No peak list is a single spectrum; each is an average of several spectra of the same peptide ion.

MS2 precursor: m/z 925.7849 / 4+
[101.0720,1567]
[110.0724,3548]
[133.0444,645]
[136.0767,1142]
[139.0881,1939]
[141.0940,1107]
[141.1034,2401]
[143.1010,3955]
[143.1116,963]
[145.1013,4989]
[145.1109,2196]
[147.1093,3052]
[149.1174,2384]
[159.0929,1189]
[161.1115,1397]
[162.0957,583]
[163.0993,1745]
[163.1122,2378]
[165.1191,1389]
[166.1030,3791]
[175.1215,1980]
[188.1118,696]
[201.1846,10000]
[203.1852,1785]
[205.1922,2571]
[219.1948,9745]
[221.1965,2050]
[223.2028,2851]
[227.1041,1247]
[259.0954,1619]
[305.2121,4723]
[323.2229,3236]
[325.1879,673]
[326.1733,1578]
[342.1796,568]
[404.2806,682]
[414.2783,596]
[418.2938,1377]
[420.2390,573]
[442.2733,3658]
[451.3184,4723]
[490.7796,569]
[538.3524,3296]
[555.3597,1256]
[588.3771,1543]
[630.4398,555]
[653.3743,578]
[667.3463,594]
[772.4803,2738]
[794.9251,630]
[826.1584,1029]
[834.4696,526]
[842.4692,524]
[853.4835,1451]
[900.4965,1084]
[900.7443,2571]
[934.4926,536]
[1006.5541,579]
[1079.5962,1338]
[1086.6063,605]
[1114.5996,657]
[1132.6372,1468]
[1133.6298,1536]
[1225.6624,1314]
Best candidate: (itraq8)-HLGVEASLK(itraq8)PTK(itraq8)WDGMLASLDSK(itraq8)
How sure: 0.90
Modifications: an iTRAQ 8-plex tag on the N-terminus, an iTRAQ 8-plex tag on K9, an iTRAQ 8-plex tag on K12 and an iTRAQ 8-plex tag on K23; Formula: C138[13C]28H275N41[15N]4O46S; Monoisotopic mass: 3699.1104 Da; Explained intensity: 23%; From protein: L-cystine-binding protein TcyJ (tcyJ, P0AEM9); Taxon: Escherichia coli; Order taken from the database: G3-K9, P10-D14, G15-A18, S19-L20
Annotation:
[101.0720,1567] <n/a>
[110.0724,3548] <imm. H>
[133.0444,645] <n/a>
[136.0767,1142] <n/a>
[139.0881,1939] <n/a>
[141.0940,1107] <n/a>
[141.1034,2401] <n/a>
[143.1010,3955] <n/a>
[143.1116,963] <n/a>
[145.1013,4989] <n/a>
[145.1109,2196] <n/a>
[147.1093,3052] <n/a>
[149.1174,2384] <n/a>
[159.0929,1189] <imm. W>
[161.1115,1397] <n/a>
[162.0957,583] <n/a>
[163.0993,1745] <n/a>
[163.1122,2378] <n/a>
[165.1191,1389] <n/a>
[166.1030,3791] <n/a>
[175.1215,1980] <n/a>
[188.1118,696] <n/a>
[201.1846,10000] <n/a>
[203.1852,1785] <n/a>
[205.1922,2571] <n/a>
[219.1948,9745] <n/a>
[221.1965,2050] <n/a>
[223.2028,2851] <n/a>
[227.1041,1247] <n/a>
[259.0954,1619] <n/a>
[305.2121,4723] <cleaved tag>
[323.2229,3236] <n/a>
[325.1879,673] <n/a>
[326.1733,1578] <n/a>
[342.1796,568] <n/a>
[404.2806,682] <n/a>
[414.2783,596] <a_1>
[418.2938,1377] <n/a>
[420.2390,573] <n/a>
[442.2733,3658] <b_1>
[451.3184,4723] <y_1>
[490.7796,569] <b_7-18^2+>
[538.3524,3296] <y_2>
[555.3597,1256] <b_2>
[588.3771,1543] <n/a>
[630.4398,555] <n/a>
[653.3743,578] <y_3>
[667.3463,594] <n/a>
[772.4803,2738] <b_9^2+>
[794.9251,630] <n/a>
[826.1584,1029] <n/a>
[834.4696,526] <n/a>
[842.4692,524] <n/a>
[853.4835,1451] <y_5>
[900.4965,1084] <n/a>
[900.7443,2571] <n/a>
[934.4926,536] <n/a>
[1006.5541,579] <n/a>
[1079.5962,1338] <n/a>
[1086.6063,605] <n/a>
[1114.5996,657] <n/a>
[1132.6372,1468] <n/a>
[1133.6298,1536] <n/a>
[1225.6624,1314] <y_9>

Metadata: Taxon: Escherichia coli. The fragmentation method was HCD.